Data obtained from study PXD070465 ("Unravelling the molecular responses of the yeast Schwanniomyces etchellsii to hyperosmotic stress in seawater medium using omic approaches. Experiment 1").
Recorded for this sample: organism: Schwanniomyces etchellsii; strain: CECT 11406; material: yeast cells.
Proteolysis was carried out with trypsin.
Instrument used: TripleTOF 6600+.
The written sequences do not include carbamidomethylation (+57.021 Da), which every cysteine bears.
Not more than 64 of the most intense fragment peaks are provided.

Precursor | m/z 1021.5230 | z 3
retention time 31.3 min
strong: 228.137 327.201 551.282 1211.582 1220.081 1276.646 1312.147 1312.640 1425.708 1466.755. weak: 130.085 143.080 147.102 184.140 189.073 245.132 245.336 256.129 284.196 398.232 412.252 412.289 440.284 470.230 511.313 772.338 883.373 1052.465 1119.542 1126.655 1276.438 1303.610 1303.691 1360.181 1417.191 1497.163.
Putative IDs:
1. VINIALNSMNNPDLSPEDKVSLFPSYGK 0.90
Chemical formula: C136H216N34O44S; Monoisotopic mass: 3061.5430 Da; Mass error: +1.3 ppm; Matched intensity: 65%; Cleavages seen: 7 of 27; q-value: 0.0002
Peak assignments:
- 1312.640: y24++ M+1
- 551.282: y5
- 327.201: b3
- 1220.081: y22++
- 1312.147: y24++
- 1425.708: y26++
- 1466.755: y13
- 228.137: int(IN)
- 1211.582: y22-NH3++
- 412.289: a4
- 440.284: b4
- 1119.542: y20++
- 1360.181: y25-NH3++
- 1417.191: y26-NH3++
- 1303.610: y24-NH3++
- 130.085: y1-NH3